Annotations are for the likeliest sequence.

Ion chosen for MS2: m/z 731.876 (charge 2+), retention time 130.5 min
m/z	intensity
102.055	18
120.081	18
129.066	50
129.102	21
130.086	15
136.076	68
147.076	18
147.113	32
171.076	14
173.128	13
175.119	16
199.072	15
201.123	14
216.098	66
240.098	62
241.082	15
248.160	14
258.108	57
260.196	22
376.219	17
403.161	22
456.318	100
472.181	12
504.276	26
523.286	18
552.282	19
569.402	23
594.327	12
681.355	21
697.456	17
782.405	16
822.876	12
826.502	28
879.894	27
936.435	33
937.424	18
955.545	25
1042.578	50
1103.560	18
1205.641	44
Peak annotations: 147.113: y(1) +K, 260.196: y(2) +I, 456.318: y(4) +PV, 569.402: y(5) +L, 697.456: y(6) +Q, 826.502: y(7) +E, 955.545: y(8) +E, 1042.578: y(9) +S, 1205.641: y(10) +Y, 258.108: b(2) +EQ, 129.102: y(1)-H2O, 130.086: y(1)-NH3, 240.098: b(2)-H2O, 241.082: b(2)-NH3, 403.161: b(3)-H2O, 102.055: a(1), 136.076: imm. Y
Likeliest peptide: EQYSEEQLPVIK (99%)
Formula: C65H103N15O23
Explained intensity: 56%
Bond coverage: 9 of 11
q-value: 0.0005
Neutral mass: 1461.737 Da
Order not shown by the fragments: E1-Q2, P9-V10

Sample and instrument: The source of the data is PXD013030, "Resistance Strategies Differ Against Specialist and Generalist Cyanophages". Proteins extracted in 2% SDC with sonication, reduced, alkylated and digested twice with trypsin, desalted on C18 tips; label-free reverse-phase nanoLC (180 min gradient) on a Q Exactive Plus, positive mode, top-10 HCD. Sample conditions: organism: Synechococcus; treatment: cyanophage infection. Proteins were proteolysed with trypsin. Fragmented using HCD.